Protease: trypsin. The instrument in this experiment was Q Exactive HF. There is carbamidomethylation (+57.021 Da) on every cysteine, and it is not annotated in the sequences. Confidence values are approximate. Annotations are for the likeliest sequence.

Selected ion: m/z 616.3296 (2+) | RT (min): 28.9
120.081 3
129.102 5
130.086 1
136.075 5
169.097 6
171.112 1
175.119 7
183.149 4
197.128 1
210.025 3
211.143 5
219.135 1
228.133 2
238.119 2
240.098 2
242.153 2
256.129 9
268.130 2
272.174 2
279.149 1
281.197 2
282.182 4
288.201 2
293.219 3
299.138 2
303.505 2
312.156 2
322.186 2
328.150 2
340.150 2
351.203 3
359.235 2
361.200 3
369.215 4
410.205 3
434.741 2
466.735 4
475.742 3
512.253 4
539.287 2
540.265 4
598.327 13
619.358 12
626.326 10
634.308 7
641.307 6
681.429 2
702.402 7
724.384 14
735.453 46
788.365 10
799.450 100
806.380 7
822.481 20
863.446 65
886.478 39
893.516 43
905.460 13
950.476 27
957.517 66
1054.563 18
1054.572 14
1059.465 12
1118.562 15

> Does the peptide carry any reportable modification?
Yes, it is modified: oxidation on M6 and oxidation on M9.

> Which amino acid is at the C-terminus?
The residue is arginine (R).

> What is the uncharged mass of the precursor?
Neutral mass = 2 × (m/z − 1.00728) = 1230.645 Da.

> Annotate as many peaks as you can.
175.12 is y1 | 183.15 is a2 | 211.14 is b2 | 238.12 is internal PAS-H2O | 256.13 is internal PAS | 282.18 is b3 | 288.20 is y2 | 351.20 is b4-H2O | 369.22 is b4 | 466.74 is y8-H2O++ | 475.74 is y8++ | 619.36 is y5 | 799.45 is y7-CH4SO | 863.45 is y7 | 886.48 is y8-CH4SO | 950.48 is y8 | 957.52 is y9-CH4SO | 1054.57 is y10-CH4SO | 1118.56 is y10

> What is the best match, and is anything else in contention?
LPASPM[+15.9949]AIM[+15.9949]LR
Est. probability: 0.99

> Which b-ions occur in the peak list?
b2, b3 and b4.